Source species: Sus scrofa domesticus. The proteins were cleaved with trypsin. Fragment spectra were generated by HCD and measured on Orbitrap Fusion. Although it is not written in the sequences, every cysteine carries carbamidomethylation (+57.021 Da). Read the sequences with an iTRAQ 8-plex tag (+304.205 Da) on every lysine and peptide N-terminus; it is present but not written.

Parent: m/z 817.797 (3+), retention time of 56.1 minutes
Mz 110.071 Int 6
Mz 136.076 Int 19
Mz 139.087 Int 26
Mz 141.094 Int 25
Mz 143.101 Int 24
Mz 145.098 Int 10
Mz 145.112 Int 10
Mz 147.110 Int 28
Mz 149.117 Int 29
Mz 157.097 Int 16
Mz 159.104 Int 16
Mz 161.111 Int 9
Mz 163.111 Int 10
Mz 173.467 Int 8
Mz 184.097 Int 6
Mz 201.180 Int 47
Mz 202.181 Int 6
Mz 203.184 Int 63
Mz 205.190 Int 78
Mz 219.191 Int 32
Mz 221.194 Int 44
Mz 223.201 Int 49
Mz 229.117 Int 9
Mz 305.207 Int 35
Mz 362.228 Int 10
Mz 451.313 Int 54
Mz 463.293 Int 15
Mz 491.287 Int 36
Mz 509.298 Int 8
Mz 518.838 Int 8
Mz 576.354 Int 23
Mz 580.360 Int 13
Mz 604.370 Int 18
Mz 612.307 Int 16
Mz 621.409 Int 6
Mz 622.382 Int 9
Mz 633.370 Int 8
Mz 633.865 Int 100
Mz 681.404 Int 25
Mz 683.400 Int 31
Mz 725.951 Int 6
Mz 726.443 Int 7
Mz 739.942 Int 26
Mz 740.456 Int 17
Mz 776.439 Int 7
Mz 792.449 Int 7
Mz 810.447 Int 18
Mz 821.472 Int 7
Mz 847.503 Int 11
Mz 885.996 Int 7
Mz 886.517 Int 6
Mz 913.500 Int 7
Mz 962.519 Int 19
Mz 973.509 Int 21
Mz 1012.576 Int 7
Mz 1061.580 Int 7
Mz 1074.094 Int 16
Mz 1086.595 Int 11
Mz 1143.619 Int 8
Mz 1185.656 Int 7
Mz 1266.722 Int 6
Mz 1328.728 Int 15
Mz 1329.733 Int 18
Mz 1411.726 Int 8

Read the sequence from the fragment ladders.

The precursor is at m/z 817.797, its charge is 3+, and its neutral mass is 2450.369 Da.

With water plus a proton (19.018) as the starting point, the y ladder from the C-terminus reads:
y1 451.313: +432.295 = K(+304.21)
y2 580.360: +129.047 = E
y3 681.404: +101.044 = T
y4 810.447: +129.043 = E
y5 973.509: +163.062 = Y
y6 1086.595: +113.086 = L/I
y7 1185.656: +99.061 = V
Gap from the last y ion to MH+: 1265.72 = an open gap

b series (read from the N-terminus; start 1.007, a proton):
b1 491.287: +490.280 = W with the terminal +304.21
b2 604.370: +113.083 = L/I
b ion 1266.722: +662.352 = an open gap

From these steps alone: WL[gap 662.352]VLYETEK. Mass does not tell L from I, so L stands for either.

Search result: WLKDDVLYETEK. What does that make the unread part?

K(+304.21)DD accounts for the 662.352 gap (calc. 662.354).
Total: 2450.383 Da calculated, 2450.369 Da from the precursor.

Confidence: secure, 99%
Annotation: 136.076 is Y immonium; 451.313 is y1; 463.293 is a1; 491.287 is b1; 518.838 is b3²⁺; 576.354 is b4²⁺; 580.360 is y2; 604.370 is b2; 633.865 is b5²⁺; 681.404 is y3; 683.400 is b6²⁺; 739.942 is b7²⁺; 776.439 is LKDD internal; 810.447 is y4; 821.472 is b8²⁺; 885.996 is b9²⁺; 973.509 is y5; 1086.595 is y6; 1185.656 is y7; 1266.722 is b5